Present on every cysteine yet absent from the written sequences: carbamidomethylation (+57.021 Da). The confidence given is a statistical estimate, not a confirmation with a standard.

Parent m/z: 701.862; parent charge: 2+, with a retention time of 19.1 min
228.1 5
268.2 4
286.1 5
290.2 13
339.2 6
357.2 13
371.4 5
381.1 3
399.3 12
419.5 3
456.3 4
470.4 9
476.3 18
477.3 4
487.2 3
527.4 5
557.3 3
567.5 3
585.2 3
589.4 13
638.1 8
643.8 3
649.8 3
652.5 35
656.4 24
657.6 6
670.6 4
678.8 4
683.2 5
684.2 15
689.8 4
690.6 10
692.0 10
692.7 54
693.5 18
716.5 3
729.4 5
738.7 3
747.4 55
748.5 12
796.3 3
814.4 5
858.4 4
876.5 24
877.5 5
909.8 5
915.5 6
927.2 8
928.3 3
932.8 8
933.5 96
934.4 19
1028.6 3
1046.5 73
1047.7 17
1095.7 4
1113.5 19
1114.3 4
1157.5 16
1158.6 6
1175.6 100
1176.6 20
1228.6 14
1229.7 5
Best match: VKELGEGTLGEDR (99%)
Mods: none | Molecular formula: C58H99N17O23 | Calculated monoisotopic mass: 1401.7100 Da | Backbone bonds with an ion: 11 of 12 | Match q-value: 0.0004 | Organism: Anaerotignum neopropionicum | Neutral mass: 1401.709 Da | Residues the ladder does not order: G10-E11
Peaks accounted for: 290.2 = y2, 476.3 = y4, 589.4 = y5, 690.6 = y6, 747.4 = y7, 876.5 = y8, 933.5 = y9, 1046.5 = y10, 1175.6 = y11, 652.5 = y12^2+, 228.1 = b2, 357.2 = b3, 470.4 = b4, 527.4 = b5, 656.4 = b6, 814.4 = b8, 1113.5 = b11, 1228.6 = b12, 729.4 = y7-H2O, 858.4 = y8-H2O, 915.5 = y9-H2O, 1028.6 = y10-H2O, 1157.5 = y11-H2O, 339.2 = b3-H2O, 1095.7 = b11-H2O, 692.7 = p-H2O^2+, 477.3 = y4 13C, 657.6 = b6 13C, 748.5 = y7 13C, 877.5 = y8 13C, 934.4 = y9 13C, 1047.7 = y10 13C, 1114.3 = b11 13C, 1176.6 = y11 13C, 1229.7 = b12 13C

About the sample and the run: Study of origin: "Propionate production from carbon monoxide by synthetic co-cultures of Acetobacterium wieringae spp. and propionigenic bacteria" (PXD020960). The study covers Acetobacterium wieringae and Anaerotignum neopropionicum DSM 3847. The sample: strain: Acetobacterium wieringae strain JM + Anaerotignum neopropionicum DSM 3847; material: cell pellet; treatment: carbon monoxide with 20 mM acetate; medium: basal medium with 1 mM formate, 0.1 g/L yeast extract, 20 mM acetate, CO/N2/CO2 (50:30:20) headspace; time: day 15; extract: SDS lysate, in-gel trypsin digest; fraction: gel slice 3. Proteins were proteolysed with trypsin. The measurements used LTQ Orbitrap as the mass spectrometer and CID for fragmentation. Fragment tolerance: 0.5 m/z.